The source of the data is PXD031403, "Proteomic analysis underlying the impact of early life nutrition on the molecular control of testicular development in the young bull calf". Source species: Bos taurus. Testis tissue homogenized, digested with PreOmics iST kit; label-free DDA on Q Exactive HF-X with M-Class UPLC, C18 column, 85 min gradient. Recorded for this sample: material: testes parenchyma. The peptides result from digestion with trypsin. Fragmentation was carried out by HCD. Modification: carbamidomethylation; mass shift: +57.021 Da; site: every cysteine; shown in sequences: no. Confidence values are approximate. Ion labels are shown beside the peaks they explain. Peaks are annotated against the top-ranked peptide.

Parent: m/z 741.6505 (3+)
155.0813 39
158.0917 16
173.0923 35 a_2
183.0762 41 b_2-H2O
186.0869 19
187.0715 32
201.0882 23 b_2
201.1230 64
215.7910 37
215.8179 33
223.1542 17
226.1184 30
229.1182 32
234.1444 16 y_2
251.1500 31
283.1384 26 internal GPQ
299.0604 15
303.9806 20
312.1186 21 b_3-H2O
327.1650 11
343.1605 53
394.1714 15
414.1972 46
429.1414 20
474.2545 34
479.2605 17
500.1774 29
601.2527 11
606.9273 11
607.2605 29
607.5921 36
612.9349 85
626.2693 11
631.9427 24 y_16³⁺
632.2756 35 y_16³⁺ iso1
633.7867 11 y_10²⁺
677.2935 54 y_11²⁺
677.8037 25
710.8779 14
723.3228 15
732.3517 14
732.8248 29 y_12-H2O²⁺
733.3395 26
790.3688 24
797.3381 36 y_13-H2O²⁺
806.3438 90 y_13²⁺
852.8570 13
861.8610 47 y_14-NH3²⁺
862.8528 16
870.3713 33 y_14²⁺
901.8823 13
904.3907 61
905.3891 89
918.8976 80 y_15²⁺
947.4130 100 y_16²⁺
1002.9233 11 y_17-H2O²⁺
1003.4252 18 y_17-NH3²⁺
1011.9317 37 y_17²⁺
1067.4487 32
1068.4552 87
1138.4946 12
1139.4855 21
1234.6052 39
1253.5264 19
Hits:
* EAEGPQEESEESCLERESK	fairly confident
Mods: only the fixed ones
Elemental formula: C87H139N25O41S
Cleavages seen: 8 of 18
Protein's organism: Bos taurus
Residues the ladder does not order: E1-A2, E10-E17, S18-K19